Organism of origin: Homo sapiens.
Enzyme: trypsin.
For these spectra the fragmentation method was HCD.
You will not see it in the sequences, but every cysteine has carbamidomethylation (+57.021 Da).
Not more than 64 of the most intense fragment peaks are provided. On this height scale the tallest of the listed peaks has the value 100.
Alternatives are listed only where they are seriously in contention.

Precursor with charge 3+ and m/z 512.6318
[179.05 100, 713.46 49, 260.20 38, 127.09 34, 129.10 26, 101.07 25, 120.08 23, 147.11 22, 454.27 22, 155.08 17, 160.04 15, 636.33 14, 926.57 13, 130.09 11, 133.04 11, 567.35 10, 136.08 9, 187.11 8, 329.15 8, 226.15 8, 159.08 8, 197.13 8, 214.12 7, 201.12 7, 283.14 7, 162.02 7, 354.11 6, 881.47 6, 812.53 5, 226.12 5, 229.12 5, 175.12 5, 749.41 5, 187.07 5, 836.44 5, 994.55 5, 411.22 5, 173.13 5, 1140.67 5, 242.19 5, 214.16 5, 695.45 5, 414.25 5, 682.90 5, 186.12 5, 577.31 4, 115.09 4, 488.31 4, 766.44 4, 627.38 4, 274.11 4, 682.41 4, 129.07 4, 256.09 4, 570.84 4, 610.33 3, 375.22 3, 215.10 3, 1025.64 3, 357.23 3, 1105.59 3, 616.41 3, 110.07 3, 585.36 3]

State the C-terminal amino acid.
Lysine (K)

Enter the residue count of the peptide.
Residue count: 14.

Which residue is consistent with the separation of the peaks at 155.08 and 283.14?
That is a gap of 128.06, so it matches glutamine (Q) (residue mass 128.06).

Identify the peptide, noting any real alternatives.
GPQIDVNVPKLDLK
Conf.: confident
Also possible: none close

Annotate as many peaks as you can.
  101.07 imm Q
  127.09 a2
  129.10 y1-18
  130.09 y1-17
  147.11 y1
  155.08 b2
  242.19 y2-18
  260.20 y2
  283.14 b3
  329.15 internal DVN
  357.23 y6(2+)
  375.22 y3
  454.27 internal PKLD
  488.31 y4
  567.35 internal PKLDL
  570.84 y10(2+)
  610.33 b6
  616.41 y5
  627.38 y11(2+)
  682.41 y12-18(2+)
  682.90 y12-17(2+)
  695.45 y6-18
  713.46 y6
  812.53 y7
  926.57 y8
  1025.64 y9
  1140.67 y10